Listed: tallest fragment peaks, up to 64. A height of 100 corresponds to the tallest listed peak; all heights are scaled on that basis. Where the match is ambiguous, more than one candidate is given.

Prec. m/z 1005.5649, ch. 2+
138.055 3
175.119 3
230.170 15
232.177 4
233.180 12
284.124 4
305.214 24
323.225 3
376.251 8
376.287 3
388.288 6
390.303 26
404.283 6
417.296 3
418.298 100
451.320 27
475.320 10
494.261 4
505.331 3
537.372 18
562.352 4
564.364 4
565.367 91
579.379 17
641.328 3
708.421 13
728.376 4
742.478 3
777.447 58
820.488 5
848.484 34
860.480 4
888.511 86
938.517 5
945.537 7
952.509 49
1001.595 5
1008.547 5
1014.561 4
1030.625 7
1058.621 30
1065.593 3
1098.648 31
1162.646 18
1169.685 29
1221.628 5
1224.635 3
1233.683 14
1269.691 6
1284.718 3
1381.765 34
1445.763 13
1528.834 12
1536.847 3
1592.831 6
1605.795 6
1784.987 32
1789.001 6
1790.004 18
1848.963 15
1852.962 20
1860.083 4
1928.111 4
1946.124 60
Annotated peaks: 451.320 (y1 +K(tmtpro)), 579.379 (y2 +Q), 708.421 (y3 +E), 952.509 (y5 +PM(ox)), 1065.593 (y6 +L), 1162.646 (y7 +P), 1233.683 (y8 +A), 1445.763 (y10 +PD), 1592.831 (y11 +F), 418.298 (b1 +(tmtpro)-L), 565.367 (b2 +F), 777.447 (b4 +PD), 848.484 (b5 +A), 945.537 (b6 +P), 1058.621 (b7 +L), 562.352 (y2-NH3), 888.511 (y5-CH4SO), 1001.595 (y6-CH4SO), 1098.648 (y7-CH4SO), 1169.685 (y8-CH4SO), 1284.718 (y9-CH4SO), 1381.765 (y10-CH4SO), 1528.834 (y11-CH4SO), 390.303 (a1), 537.372 (a2), 820.488 (a5), 1030.625 (a7), 284.124 (int. PDA), 494.261 (int. PDAPL), 305.214 (whole tag)
Proposed sequence: (tmtpro)-LFPDAPLPM(ox)EQK(tmtpro)
Probability: 99%
Error: -0.0 ppm | Bond coverage: 9 of 11 | Protein match: Interleukin enhancer-binding factor 3 isoform X1 (ILF3, A0A9F3QTR3) | Residues: 595-606 | Organism: Python bivittatus | Measured neutral mass: 2009.115 Da | Order not shown by the fragments: P3-D4, P8-M9

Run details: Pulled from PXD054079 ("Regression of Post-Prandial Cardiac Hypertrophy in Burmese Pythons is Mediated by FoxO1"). The sample comes from Python bivittatus. Sample conditions: material: heart ventricle tissue; mixed: pooled feeding timepoints (TMT multiplex). Proteins were subjected to digestion with trypsin. Data were collected on Q Exactive HF-X. Where isotope peaks gave a fragment's charge, it was converted to its singly charged m/z.